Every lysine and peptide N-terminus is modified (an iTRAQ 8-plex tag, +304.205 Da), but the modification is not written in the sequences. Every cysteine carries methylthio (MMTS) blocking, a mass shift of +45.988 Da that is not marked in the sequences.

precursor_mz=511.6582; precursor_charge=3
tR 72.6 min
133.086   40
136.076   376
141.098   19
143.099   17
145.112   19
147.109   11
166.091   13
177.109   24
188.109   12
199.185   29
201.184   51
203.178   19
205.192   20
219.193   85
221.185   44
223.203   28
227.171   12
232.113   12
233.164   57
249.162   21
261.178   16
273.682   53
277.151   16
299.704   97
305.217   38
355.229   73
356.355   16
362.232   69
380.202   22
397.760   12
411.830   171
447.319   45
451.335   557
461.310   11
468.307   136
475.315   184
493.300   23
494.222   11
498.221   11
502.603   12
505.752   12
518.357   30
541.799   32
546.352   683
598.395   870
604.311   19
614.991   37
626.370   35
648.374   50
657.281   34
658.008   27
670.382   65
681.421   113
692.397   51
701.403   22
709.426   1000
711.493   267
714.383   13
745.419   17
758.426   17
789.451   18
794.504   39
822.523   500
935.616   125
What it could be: {"GIAYILFK": "more likely than not, 65%", "LQYLLFK": "less likely, 35%"}
Measured neutral mass: 1531.953 Da
Ions assigned under the best match: 709.426 = b4 | 598.395 = y2 | 546.352 = b3 | 451.335 = y1 | 822.523 = b5 | 136.076 = Y immonium | 711.493 = y3 | 475.315 = b2 | 935.616 = b6 | 299.704 = y2^2 | 362.232 = b1 | 447.319 = a2 | 305.217 = tag ion | 518.357 = a3

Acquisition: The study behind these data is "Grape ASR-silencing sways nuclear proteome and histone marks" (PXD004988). Sample source (organism): Vitis vinifera. Recorded for this sample: strain: 41B embryogenic cell line; material: nuclei of embryogenic suspension cells; medium: half-strength MS medium with glycerol, maltose and naphthoxyacetic acid; extract: NaCl fraction (nucleosolic proteins); itraq mix: wild type (4 channels) and VvMSA-RNAi (4 channels). The sample was digested using trypsin. The peptides were measured on LTQ Orbitrap Velos.